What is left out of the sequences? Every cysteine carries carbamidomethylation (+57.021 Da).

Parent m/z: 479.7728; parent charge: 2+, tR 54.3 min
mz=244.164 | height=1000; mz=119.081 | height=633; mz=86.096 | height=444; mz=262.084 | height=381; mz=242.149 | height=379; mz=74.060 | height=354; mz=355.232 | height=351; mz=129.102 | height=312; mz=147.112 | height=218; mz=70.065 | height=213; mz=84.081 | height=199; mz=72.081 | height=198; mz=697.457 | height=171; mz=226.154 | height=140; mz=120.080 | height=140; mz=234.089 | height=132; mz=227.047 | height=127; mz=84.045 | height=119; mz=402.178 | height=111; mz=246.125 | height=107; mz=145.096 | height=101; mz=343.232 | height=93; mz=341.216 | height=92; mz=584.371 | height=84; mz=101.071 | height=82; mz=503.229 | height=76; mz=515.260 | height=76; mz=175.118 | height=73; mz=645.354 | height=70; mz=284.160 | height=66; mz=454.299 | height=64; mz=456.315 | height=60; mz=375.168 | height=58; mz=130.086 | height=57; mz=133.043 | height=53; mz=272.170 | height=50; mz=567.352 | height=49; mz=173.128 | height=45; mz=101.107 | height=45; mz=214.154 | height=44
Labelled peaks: imm. P at 70.07 | imm. V at 72.08 | a1 at 74.06 | imm. Q-17 at 84.05 | imm. K-17 at 84.08 | imm. L/I at 86.10 | imm. Q at 101.07 | imm. K at 101.11 | y1-18 at 129.10 | y1-17 at 130.09 | imm. C(cam) at 133.04 | y1 at 147.11 | int. IQ-28 at 214.15 | y2-18 at 226.15 | a2 at 234.09 | int. IQ at 242.15 | y2 at 244.16 | b2 at 262.08 | int. QLV at 341.22 | y3 at 343.23 | int. IQL at 355.23 | b3 at 375.17 | int. CIQ at 402.18 | int. IQLV at 454.30 | y4 at 456.32 | b4 at 503.23 | int. CIQL at 515.26 | y5-17 at 567.35 | y5 at 584.37 | y6 at 697.46
Proposed sequence: TCIQLVPK [firm]
Modified residues: only the fixed ones
Molecular formula: C42H75N11O12S
Mass error: -0.7 ppm
Cleavages seen: 6 of 7
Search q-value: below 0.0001
Precursor neutral mass: 957.531 Da

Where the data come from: Sample organism: Mytilus edulis. Digestive gland mitochondria; Pro-Q Diamond phosphoprotein enrichment; short SDS-PAGE, in-gel reduction, alkylation, trypsin digestion, StageTip cleanup; nano-LC reversed phase ESI-MS/MS on Q Exactive Plus, label-free. The sample: material: digestive gland mitochondria; extract: phosphoprotein enrichment; treatment: normoxic control. Enzyme: trypsin.